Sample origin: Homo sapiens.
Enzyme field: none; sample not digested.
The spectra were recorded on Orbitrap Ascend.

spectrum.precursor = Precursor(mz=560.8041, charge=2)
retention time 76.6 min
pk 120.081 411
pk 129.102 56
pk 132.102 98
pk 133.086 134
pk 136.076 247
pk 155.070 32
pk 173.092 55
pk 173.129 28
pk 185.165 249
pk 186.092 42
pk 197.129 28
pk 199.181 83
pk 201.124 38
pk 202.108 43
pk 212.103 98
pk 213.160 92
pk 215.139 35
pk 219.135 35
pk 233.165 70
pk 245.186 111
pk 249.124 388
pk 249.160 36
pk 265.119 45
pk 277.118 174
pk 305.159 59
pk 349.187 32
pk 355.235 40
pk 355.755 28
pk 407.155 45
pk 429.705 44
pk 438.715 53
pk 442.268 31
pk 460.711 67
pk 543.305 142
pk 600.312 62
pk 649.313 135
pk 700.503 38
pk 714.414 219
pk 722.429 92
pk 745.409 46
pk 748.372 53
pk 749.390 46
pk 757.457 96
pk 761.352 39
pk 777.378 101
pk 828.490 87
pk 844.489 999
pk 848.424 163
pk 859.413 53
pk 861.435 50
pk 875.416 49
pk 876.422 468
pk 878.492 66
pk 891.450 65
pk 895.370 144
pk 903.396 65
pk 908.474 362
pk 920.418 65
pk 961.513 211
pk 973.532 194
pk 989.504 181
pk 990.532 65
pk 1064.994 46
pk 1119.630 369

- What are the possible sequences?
  #1 FESERVQLL 99%

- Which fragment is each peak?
  Imm-F: 120.08
y1+: 132.10
y2+: 245.19
a2+: 249.12
b2+: 277.12
y3-H2O+: 355.24
b7-H2O++: 429.71
b7++: 438.72
y6+: 757.46
y7+: 844.49
a7+: 848.42
b7+: 876.42
a8+: 961.51
y8+: 973.53
b8+: 989.50

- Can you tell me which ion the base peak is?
  m/z 844.489: y7+, the last 7 residues (SERVQLL), charge 1+.

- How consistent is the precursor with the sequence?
  Taking 560.8035 as the calculated m/z, the error equals +1.1 ppm.

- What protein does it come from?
  Progesterone-induced-blocking factor 1 (PIBF1, Q8WXW3), residues 465 to 473.

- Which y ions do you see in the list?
  y1, y2, y6, y7 and y8.